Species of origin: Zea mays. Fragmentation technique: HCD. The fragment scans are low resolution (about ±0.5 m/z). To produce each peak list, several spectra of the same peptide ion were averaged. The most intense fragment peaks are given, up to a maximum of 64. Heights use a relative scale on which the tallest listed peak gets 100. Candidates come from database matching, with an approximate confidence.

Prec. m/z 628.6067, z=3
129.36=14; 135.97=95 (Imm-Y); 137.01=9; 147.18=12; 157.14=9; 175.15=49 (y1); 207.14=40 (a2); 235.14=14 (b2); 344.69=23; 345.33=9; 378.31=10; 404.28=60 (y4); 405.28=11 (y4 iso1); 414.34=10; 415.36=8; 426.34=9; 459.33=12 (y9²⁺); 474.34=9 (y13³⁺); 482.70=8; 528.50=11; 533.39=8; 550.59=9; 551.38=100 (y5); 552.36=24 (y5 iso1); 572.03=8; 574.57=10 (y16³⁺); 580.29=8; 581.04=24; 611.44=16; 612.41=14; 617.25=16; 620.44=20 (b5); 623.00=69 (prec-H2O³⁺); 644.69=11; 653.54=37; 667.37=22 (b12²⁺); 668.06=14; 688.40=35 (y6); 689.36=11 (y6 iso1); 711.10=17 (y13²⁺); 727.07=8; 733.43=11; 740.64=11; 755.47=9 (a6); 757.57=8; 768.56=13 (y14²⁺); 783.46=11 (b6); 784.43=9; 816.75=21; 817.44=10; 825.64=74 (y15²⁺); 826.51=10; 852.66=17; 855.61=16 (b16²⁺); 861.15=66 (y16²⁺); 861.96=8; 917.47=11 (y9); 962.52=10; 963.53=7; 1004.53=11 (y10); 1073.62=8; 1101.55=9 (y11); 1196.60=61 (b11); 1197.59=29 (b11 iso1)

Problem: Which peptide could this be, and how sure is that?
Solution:
1. YANDRYPSGGDHFGGDR 99%

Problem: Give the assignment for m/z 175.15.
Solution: The ion at m/z 175.15 is y1, corresponding to the last residue (R), charge 1+.

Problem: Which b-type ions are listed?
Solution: b2, b5, b6, b11, b12 and b16.

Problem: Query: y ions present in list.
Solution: y1, y4, y5, y6, y9, y10, y11, y13, y14, y15 and y16.

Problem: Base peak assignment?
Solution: The ion y5 accounts for m/z 551.38: the last 5 residues (FGGDR), charge 1+.